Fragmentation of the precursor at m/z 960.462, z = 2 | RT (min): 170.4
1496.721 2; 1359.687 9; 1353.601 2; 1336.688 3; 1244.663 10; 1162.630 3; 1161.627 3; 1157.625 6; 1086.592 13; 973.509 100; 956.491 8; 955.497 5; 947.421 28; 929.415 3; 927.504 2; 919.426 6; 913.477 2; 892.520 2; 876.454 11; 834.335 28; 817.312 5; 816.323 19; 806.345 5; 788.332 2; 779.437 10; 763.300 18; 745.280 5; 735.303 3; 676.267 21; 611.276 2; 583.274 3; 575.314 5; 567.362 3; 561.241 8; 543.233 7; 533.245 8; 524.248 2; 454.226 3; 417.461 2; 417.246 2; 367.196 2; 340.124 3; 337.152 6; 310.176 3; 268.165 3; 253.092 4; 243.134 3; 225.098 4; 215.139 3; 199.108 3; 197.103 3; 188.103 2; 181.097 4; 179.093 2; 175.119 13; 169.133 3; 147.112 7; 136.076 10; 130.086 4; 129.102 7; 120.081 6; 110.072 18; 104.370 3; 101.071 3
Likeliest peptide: (-17.03)-QPQSHDSALPPGFGTLER - 99%
Chemical formula: C84H126N24O28
Monoisotopic mass: 1918.9173 Da
Share of listed intensity explained: 80%
Bonds covered: 10 of 17
Observed mass: 1918.909 Da
Stretches of unproven order: Q1-Q3, S4-H5, P11-F13, G14-T15, L16-E17
Peak assignments: {"y9": 973.509, "b9": 947.421, "b8": 834.335, "b6": 676.267, "b8-H2O": 816.323, "b7": 763.300, "immonium H": 110.072, "y1": 175.119, "y10": 1086.592, "y8": 876.454, "y12": 1244.663, "y13": 1359.687, "b5": 561.241, "y9-NH3": 956.491, "a5": 533.245, "b5-H2O": 543.233, "y11": 1157.625, "a9": 919.426, "b3": 337.152, "immonium F": 120.081, "b8-NH3": 817.312, "y5": 575.314, "y9-H2O": 955.497, "a8": 806.345, "a2": 181.097, "int HD": 253.092, "int SH": 225.098, "b9-H2O": 929.415, "a7": 735.303, "immonium Q": 101.071, "int LE": 243.134, "int SHD": 340.124, "int SH-CO": 197.103, "int TL": 215.139, "y3": 417.246}

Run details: The sample analysed here came from Bordetella bronchiseptica. Sample conditions: material: cells; medium: Stainer-Scholte medium. Protein cleavage by trypsin. Tandem mass spectra were obtained on Q Exactive.